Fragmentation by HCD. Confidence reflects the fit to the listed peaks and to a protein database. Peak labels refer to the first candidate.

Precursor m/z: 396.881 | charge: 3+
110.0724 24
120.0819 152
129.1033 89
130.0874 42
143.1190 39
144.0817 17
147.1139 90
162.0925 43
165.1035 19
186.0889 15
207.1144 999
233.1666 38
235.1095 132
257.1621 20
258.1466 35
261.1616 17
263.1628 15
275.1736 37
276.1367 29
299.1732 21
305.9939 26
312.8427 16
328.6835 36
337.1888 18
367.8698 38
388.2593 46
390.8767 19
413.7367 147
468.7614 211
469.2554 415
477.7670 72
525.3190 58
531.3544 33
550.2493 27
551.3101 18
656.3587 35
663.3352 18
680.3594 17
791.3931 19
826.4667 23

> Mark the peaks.
a2 at 207.1144, y8-NH3^2+ at 469.2554, F immonium at 120.0819, y7^2+ at 413.7367, b2 at 235.1095, y1 at 147.1139, y1-H2O at 129.1033, y8^2+ at 477.7670, y4 at 525.3190, y3 at 388.2593, y1-NH3 at 130.0874, y9^3+ at 367.8698, y2 at 275.1736, y5^2+ at 328.6835, y2-NH3 at 258.1466, y5 at 656.3587, internal FQ at 276.1367, H immonium at 110.0724, y7 at 826.4667, internal QGL at 299.1732, y2-H2O at 257.1621, prec-H2O^3+ at 390.8767, y4^2+ at 263.1628, internal QG at 186.0889

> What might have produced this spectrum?
SFQGLMHLQK
Match probability: 0.99
Alternatives: none in contention